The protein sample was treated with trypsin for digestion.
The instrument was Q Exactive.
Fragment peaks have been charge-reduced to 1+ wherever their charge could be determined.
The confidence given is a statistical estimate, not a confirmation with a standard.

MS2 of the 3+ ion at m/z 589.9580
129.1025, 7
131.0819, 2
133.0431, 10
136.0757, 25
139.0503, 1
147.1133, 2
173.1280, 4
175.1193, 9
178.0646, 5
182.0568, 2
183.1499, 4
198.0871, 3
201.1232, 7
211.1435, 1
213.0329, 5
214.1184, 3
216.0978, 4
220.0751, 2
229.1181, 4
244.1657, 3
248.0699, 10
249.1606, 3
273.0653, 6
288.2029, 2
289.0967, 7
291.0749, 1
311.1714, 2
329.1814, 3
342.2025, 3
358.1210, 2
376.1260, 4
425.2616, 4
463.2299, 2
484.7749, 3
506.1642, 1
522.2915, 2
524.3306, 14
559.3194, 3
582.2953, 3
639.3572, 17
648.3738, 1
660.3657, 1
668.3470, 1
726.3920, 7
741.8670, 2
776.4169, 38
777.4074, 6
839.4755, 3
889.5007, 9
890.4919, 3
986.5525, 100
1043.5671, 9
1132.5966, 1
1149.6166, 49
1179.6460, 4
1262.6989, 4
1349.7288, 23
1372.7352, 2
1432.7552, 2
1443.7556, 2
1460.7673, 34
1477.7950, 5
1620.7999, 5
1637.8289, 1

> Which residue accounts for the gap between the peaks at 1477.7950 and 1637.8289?
For a gap of 160.0339, the match is cysteine (C) with carbamidomethylation, with residue mass 160.0306.

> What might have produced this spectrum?
[Carbamyl]-SC[Carbamidomethyl]QSIYPLHDVHIR
Confidence: 0.85
Runners-up: none

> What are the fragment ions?
986.5525 (y8), 1149.6166 (y9), 776.4169 (y6), 1460.7673 (y12-NH3), 136.0757 (Imm-Y), 1349.7288 (y11), 639.3572 (y5), 524.3306 (y4), 133.0431 (Imm-C(cam)), 889.5007 (y7), 175.1193 (y1), 201.1232 (internal SI), 289.0967 (internal C[Carbamidomethyl]Q), 273.0653 (b2-H2O), 1620.7999 (y13-NH3), 1477.7950 (y12), 183.1499 (internal PL-CO), 1262.6989 (y10), 376.1260 (internal C[Carbamidomethyl]QS), 425.2616 (y3), 173.1280 (internal SI-CO), 216.0978 (internal QS), 198.0871 (internal QS-H2O), 329.1814 (internal QSI), 484.7749 (y8-H2O(2+)), 463.2299 (internal PLHD), 311.1714 (internal QSI-H2O), 288.2029 (y2), 358.1210 (internal C[Carbamidomethyl]QS-H2O), 1132.5966 (y9-NH3), 291.0749 (b2), 1637.8289 (y13), 506.1642 (b4), 211.1435 (internal PL)

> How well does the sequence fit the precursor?
m/z (calc) = 589.9580; error = 0.0 ppm.

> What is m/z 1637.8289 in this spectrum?
That's y13 at m/z 1637.8289, in other words the last 13 residues (CQSIYPLHDVHIR), charge 1+.